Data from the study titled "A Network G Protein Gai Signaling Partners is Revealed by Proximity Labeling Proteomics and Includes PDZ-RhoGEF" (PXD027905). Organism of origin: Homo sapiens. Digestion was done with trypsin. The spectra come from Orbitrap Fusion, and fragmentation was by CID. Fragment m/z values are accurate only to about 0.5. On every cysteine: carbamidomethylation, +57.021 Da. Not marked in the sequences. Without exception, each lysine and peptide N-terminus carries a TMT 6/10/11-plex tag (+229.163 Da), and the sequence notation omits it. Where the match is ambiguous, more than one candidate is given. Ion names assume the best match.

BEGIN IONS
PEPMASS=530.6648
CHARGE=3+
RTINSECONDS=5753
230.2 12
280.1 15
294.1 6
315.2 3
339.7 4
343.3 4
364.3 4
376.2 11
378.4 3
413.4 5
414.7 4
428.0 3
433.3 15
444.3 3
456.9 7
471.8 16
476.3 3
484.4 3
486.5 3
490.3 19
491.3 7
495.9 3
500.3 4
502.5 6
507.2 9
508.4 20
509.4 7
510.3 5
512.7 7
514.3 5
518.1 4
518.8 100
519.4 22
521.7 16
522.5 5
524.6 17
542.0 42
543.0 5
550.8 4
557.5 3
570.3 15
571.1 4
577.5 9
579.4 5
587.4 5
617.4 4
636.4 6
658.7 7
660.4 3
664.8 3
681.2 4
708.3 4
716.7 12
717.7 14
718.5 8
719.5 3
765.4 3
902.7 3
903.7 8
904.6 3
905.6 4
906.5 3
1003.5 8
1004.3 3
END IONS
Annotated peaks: 484.4 = b5(2+); 490.3 = y4-H2O; 502.5 = y9(2+); 508.4 = y4; 509.4 = y4+i; 542.0 = b6(2+); 577.5 = b7(2+); 587.4 = b1; 1003.5 = y9; 1004.3 = y9+i
Assignment: KPAVIDAYVR - secure, 99%
Calculated monoisotopic mass: 1588.9707 Da
Mass error: +1.2 ppm
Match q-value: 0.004
Observed mass: 1588.973 Da
Stretches of unproven order: P2-I5, Y8-R10